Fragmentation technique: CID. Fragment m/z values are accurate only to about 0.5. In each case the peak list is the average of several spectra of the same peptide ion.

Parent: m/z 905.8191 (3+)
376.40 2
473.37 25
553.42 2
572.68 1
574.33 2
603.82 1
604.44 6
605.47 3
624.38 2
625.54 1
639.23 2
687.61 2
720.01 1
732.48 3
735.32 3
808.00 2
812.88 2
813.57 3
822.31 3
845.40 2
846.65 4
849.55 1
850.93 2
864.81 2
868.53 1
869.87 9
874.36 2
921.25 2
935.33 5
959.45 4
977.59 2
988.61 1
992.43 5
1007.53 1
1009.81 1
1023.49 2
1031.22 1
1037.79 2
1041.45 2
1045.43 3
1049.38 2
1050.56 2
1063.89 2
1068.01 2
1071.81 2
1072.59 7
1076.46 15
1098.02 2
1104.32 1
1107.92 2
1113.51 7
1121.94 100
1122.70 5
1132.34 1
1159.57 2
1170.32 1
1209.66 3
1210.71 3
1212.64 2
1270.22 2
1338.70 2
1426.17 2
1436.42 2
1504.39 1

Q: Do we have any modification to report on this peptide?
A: Yes, the peptide has a TMT 6/10/11-plex tag on the N-terminus, carbamidomethylation on C17 and a TMT 6/10/11-plex tag on K20.

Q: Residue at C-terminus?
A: Lysine, i.e. K.

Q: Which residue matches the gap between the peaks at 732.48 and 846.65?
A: Here the gap is 114.17, a match for asparagine (N) with its residue mass of 114.04.

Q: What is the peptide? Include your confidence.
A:
1. [+229.1629]-HIFVEELGADESSLLNC[+57.0215]VPK[+229.1629] (confidence 99%)

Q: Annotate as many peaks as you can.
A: y1 = 376.40; y2 = 473.37; y4 = 732.48; y5 = 846.65; y6 = 959.45; y17++ = 1045.43; b11++ = 735.32; b13++ = 822.31; b16++ = 992.43; b18++ = 1121.94; b13-H2O++ = 813.57; b14-H2O++ = 869.87

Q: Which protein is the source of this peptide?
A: Phosphoglucomutase, cytoplasmic 1 (P93804), residues 240 to 259 (not unique: other genes encoding it, 1).

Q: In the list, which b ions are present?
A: b11, b13, b16 and b18.

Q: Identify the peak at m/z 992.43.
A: Identity of m/z 992.43: b16++ - the first 16 residues (HIFVEELGADESSLLN), charge 2+.

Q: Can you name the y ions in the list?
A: y1, y2, y4, y5, y6 and y17.